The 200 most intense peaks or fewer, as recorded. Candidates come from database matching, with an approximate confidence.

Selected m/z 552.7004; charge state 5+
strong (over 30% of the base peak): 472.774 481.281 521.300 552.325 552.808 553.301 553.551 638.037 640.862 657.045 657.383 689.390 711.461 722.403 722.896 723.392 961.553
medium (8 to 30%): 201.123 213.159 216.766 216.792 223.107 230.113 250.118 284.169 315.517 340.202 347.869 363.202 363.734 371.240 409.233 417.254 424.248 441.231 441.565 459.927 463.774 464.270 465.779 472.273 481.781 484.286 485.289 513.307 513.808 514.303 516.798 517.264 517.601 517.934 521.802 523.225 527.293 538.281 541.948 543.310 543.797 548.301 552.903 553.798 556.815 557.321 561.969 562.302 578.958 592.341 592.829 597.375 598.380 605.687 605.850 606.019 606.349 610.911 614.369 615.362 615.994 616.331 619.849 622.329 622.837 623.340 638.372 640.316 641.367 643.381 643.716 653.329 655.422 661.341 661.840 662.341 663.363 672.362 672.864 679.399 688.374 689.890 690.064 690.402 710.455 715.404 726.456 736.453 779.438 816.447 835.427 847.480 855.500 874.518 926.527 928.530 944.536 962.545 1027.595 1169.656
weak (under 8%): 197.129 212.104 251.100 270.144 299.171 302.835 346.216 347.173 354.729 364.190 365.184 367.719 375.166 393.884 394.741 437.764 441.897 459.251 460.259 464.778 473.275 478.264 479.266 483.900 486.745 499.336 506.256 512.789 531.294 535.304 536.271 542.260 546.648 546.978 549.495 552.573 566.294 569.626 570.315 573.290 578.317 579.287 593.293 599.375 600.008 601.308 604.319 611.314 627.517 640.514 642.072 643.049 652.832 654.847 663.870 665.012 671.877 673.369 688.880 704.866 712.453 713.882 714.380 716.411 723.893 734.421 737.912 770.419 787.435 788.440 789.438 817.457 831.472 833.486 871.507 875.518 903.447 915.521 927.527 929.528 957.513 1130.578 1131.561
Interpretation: RYRPRDYTVNLDGQVAEAGVKPVR (prob. 0.90)
Modifications: none
Calculated monoisotopic mass: 2758.4627 Da
Mass error: +1.1 ppm
Cleavages seen: 12 of 23
Neutral mass: 2758.466 Da
Residues whose order the peaks leave open: R1-V9, G19-V20, P22-R24
Ions assigned:
ion	m/z
y7++	363.73
y3+	371.24
b10+++	441.23
b10+++ iso1	441.57
b10+++ iso2	441.90
b3-NH3+	459.25
y9++	463.77
y4+	499.34
y10++	513.31
y10++ iso1	513.81
b12+++	517.26
b12+++ iso1	517.60
b12+++ iso2	517.93
b13+++	536.27
b14+++	578.96
b14+++ iso1	579.29
b9++	604.32
y12++	605.85
y12++ iso1	606.35
b10-NH3++	652.83
b10-NH3++ iso1	653.33
y13-NH3++	654.85
y6+	655.42
b10++	661.34
b10++ iso1	661.84
b10++ iso2	662.34
y13++	663.36
y13++ iso1	663.87
y7+	726.46
y8+	855.50
y9+	926.53
y9+ iso1	927.53
Likely co-fragmented peptide: AASYLLSIHK, 2+, precursor 551.82. Ions: b3+ 230.11, y2+ 284.17, y4+ 484.29, b5+ 506.26, y6+ 710.46

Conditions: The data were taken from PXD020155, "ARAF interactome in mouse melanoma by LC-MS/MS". The sample is from Mus musculus. Recorded for this sample: strain: NRAS-mutated mouse melanoma cells; material: cultured melanoma cells; medium: HAM F-12 with 10% fetal bovine serum; extract: anti-ARAF immunoprecipitation, on-bead tryptic digest. Peptides were produced with trypsin as the protease. Note that the data were acquired on Q Exactive HF-X with HCD fragmentation.